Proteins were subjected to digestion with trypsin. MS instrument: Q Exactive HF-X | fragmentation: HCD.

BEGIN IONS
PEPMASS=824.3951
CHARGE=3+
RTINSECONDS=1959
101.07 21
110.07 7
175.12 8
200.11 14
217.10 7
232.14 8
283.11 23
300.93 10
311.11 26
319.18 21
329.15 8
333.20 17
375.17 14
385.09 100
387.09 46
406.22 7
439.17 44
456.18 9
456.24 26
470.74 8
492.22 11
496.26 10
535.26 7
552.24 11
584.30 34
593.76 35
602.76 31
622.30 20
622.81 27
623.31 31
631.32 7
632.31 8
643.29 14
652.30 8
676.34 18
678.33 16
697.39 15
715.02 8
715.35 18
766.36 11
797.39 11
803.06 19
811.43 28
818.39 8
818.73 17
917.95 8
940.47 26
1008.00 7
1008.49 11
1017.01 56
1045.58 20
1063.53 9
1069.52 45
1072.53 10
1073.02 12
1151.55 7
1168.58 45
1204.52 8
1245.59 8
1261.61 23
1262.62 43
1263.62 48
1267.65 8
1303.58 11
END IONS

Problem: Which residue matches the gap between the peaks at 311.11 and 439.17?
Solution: Gap: 128.06 | Match: glutamine (Q) | Residue mass: 128.06

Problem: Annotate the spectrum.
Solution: 101.07 -> immonium Q, 110.07 -> immonium H, 175.12 -> y1, 232.14 -> y2, 283.11 -> a2, 311.11 -> b2, 319.18 -> y3, 375.17 -> b3-64, 406.22 -> y7^2, 439.17 -> b3, 456.24 -> y4, 470.74 -> y8^2, 535.26 -> y9^2, 552.24 -> b9^2, 584.30 -> y5, 593.76 -> b10-18^2, 602.76 -> b10^2, 643.29 -> b11-18^2, 652.30 -> b11^2, 676.34 -> y12-17^2, 697.39 -> y6, 766.36 -> b13^2, 803.06 -> prec-64^3, 811.43 -> y7, 818.39 -> prec-18^3, 818.73 -> prec-17^3, 917.95 -> y16^2, 940.47 -> y8, 1008.00 -> y18-18^2, 1008.49 -> y18-17^2, 1017.01 -> y18^2, 1069.52 -> y9, 1151.55 -> y10-17, 1168.58 -> y10, 1204.52 -> b10, 1267.65 -> y11, 1303.58 -> b11

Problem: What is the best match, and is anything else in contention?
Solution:
* M(ox)YQPTHNTNTVVEENIQHSGR 99%

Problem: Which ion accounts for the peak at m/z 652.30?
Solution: At m/z 652.30: b11^2, corresponding to the first 11 residues (MYQPTHNTNTV), charge 2+.

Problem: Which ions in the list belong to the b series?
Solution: b2, b3, b9, b10, b11 and b13.